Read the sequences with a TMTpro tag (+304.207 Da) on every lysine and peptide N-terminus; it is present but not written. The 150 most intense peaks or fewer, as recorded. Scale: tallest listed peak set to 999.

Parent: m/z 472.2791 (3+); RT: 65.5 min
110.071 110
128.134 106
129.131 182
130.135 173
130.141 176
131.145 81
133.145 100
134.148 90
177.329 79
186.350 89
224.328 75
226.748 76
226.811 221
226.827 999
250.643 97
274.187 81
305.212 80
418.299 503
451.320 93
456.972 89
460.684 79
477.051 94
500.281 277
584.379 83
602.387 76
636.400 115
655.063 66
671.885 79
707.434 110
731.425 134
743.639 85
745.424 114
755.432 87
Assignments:
- 274.187: y2
- 500.281: y4
- 250.643: y4(2+)
- 418.299: b1
- 602.387: b3
- 731.425: b4
- 584.379: b3-H2O
- 305.212: cleaved tag
- 128.134: reporter ion
- 129.131: reporter ion
- 130.135: reporter ion
- 130.141: reporter ion
- 131.145: reporter ion
- 133.145: reporter ion
- 134.148: reporter ion
First choice: IPSEALPEVR (confidence 0.98)
Chemical formula: C57[13C]7H108N14[15N]2O19; Monoisotopic mass: 1413.8152 Da; Intensity explained: 46%; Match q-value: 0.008; Protein: Zn-dependent hydrolase (Bd0901, Q6MPF4); Protein positions: 65-74; Organism: Bdellovibrio bacteriovorus; Observed mass: 1413.815 Da

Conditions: The sample derives from Bdellovibrio bacteriovorus HD100. Cleavage enzyme: trypsin. Note that the instrument was Orbitrap Fusion Lumos.